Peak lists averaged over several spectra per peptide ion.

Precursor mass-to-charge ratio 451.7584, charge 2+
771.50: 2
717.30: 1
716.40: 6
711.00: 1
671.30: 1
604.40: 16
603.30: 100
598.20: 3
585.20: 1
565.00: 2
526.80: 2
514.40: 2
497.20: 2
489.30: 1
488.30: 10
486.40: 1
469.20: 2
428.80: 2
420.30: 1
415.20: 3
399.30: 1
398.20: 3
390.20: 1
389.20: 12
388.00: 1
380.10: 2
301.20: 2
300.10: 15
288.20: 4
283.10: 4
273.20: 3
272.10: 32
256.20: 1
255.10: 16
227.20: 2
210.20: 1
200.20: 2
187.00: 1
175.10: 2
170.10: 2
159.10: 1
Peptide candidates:
* WIDVTLR (99%)
Matched intensity: 78%
Cleavages seen: 5 of 6
Residues whose order the peaks leave open: L6-R7
Fragment annotation:
- 272.10: a2
- 283.10: b2-NH3
- 288.20: y2
- 300.10: b2
- 389.20: y3
- 390.20: y3 iso1
- 398.20: b3-NH3
- 399.30: b3-NH3 iso1
- 415.20: b3
- 488.30: y4
- 489.30: y4 iso1
- 603.30: y5
- 604.40: y5 iso1
- 716.40: y6
- 717.30: y6 iso1

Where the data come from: The biological source of the sample is Schizosaccharomyces pombe. The data were collected using CID fragmentation. The fragment scans are low resolution (about ±0.5 m/z).